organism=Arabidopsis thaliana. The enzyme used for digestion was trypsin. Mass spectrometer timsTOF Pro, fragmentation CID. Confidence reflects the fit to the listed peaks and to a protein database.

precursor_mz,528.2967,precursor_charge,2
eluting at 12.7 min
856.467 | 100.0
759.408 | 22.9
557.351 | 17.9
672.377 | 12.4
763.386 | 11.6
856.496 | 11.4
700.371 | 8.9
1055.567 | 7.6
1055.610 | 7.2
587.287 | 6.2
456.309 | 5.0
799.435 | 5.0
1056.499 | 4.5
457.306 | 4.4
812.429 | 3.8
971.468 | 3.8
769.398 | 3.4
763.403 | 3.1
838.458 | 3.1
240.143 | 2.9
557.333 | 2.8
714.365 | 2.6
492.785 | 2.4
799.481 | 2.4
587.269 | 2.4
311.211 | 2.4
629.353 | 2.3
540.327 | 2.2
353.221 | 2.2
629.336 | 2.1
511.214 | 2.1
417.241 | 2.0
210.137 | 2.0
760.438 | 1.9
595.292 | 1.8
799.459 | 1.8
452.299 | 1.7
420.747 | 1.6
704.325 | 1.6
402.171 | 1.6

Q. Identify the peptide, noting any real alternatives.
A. AKPSDTPALR
Probability correct: 0.99

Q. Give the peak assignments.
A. 557.35 [y5]; 672.38 [y6]; 759.41 [y7]; 856.47 [y8]; 492.79 [y9++]; 540.33 [y5-NH3]; 838.46 [y8-H2O]